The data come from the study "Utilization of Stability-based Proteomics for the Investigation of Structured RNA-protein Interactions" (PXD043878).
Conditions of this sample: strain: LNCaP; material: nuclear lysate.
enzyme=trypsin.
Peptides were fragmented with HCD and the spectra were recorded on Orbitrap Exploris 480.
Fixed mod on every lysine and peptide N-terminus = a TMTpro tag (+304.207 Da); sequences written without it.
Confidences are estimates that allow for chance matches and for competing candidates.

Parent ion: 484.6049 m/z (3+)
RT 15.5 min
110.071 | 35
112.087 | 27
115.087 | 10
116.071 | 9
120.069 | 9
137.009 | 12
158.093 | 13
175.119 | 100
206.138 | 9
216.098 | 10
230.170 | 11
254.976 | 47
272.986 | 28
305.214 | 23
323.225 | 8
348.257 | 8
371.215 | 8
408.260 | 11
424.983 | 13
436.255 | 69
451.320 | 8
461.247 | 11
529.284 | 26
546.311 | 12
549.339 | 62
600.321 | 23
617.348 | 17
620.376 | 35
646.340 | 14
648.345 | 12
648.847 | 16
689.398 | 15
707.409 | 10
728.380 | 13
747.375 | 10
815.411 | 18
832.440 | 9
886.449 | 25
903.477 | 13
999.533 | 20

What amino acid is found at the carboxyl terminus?
The residue is arginine (R).

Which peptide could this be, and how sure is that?
MLASQASAGRR 99%

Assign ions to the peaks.
112.087 -> Imm-R-NH3, 158.093 -> y1-NH3, 175.119 -> y1, 216.098 -> int SQ, 305.214 -> whole tag, 371.215 -> y3-NH3, 408.260 -> a1, 436.255 -> b1, 529.284 -> y5-NH3, 546.311 -> y5, 549.339 -> b2, 600.321 -> y6-NH3, 617.348 -> y6, 620.376 -> b3, 689.398 -> b4-H2O, 707.409 -> b4, 728.380 -> y7-NH3, 815.411 -> y8-NH3, 832.440 -> y8, 886.449 -> y9-NH3, 903.477 -> y9, 999.533 -> y10-NH3

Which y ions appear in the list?
y1, y5, y6, y8 and y9.